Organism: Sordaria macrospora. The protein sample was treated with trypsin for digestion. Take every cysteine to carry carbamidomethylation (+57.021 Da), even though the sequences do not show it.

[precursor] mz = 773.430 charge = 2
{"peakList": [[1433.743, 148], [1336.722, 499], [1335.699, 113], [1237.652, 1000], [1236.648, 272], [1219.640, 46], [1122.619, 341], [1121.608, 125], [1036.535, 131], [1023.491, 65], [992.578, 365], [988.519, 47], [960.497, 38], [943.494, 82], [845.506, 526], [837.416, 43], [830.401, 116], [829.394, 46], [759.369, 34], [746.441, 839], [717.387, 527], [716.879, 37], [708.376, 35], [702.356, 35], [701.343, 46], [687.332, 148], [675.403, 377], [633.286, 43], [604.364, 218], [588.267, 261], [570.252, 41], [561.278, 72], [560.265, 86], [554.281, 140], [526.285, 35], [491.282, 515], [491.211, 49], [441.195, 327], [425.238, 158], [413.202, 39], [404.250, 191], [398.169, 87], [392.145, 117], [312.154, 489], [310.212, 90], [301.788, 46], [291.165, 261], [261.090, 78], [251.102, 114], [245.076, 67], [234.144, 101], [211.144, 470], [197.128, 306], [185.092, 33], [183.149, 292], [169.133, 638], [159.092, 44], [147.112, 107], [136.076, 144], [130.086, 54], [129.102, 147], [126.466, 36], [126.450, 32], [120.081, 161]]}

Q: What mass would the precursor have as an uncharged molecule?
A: It comes to 1544.845 Da, via (m/z − 1.00728) × 2.

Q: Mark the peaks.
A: y1 +K 147.112 | y2 +S 234.144 | y3 +G 291.165 | y4 +L 404.250 | y5 +S 491.282 | y6 +I 604.364 | y7 +A 675.403 | y8 +A 746.441 | y9 +V 845.506 | y10 +F 992.578 | y11 +E 1121.608 | y12 +D 1236.648 | y14++ +PV 716.879 | b2 +IP 211.144 | b3 +V 310.212 | b4 +D 425.238 | b5 +E 554.281 | b6 +F 701.343 | y1-H2O 129.102 | y1-NH3 130.086 | y14-NH3++ 708.376 | a2 183.149 | a5 526.285 | internal PV-CO 169.133 | internal PV 197.128 | internal DE 245.076 | internal PVD 312.154 | internal DEF 392.145 | internal PVDE 441.195 | internal VDEF 491.211 | internal PVDEF 588.267 | internal PVDEFV 687.332 | imm. F 120.081

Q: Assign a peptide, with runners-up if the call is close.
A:
1. IPVDEFVAAISLGSK | confident